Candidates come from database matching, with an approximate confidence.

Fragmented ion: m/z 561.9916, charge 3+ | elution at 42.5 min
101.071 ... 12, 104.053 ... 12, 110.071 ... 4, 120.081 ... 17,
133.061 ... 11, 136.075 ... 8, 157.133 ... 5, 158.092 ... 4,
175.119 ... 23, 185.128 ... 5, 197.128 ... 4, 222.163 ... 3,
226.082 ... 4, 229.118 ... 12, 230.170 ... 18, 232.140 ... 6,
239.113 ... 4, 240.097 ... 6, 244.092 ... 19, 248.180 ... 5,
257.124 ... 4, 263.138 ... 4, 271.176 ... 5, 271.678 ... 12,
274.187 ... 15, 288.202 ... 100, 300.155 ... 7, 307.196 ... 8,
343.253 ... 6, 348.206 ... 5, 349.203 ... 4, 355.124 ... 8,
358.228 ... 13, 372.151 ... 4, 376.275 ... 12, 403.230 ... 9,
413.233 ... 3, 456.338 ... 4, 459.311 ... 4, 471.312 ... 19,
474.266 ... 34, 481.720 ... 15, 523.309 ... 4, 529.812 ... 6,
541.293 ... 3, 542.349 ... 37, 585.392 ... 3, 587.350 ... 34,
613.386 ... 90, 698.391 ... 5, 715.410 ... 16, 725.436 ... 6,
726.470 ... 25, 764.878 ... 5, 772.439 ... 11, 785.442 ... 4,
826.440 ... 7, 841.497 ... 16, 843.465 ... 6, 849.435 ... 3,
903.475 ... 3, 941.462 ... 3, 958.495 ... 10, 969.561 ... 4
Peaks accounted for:
288.20: y2
613.39: b4
542.35: b3
474.27: y4
587.35: y5
726.47: b5
175.12: y1
471.31: b2
244.09: DQ internal
230.17: whole tag
841.50: b6
715.41: y6
358.23: b1
101.07: Imm-Q
229.12: ID internal
958.50: y8
403.23: y3
300.16: AID internal
826.44: y7-NH3
843.47: y7
271.18: y2-NH3
185.13: IA internal
157.13: IA-CO internal
257.12: QQ internal
969.56: b7
372.15: DQQ internal
349.20: y6-H2O²⁺
158.09: y1-NH3
585.39: a4
413.23: y7-H2O²⁺
941.46: y8-NH3
Interpretation: [+229.1629]-QIAAIDQQIADLR 99%
Elemental formula: C70[13C]4H127N20[15N]O23 | Monoisotopic mass: 1682.9518 Da | Precursor error: +0.7 ppm | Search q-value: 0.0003 | Residues whose order the peaks leave open: none

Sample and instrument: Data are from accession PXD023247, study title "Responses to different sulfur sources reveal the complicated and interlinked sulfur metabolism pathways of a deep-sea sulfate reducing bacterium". The origin of the sample is Oceanidesulfovibrio marinus. Experimental condition: run type: fraction series; strain: CS1; material: cells. Proteins were cut into peptides with trypsin. The instrument was Q Exactive Plus, and the fragmentation method was HCD.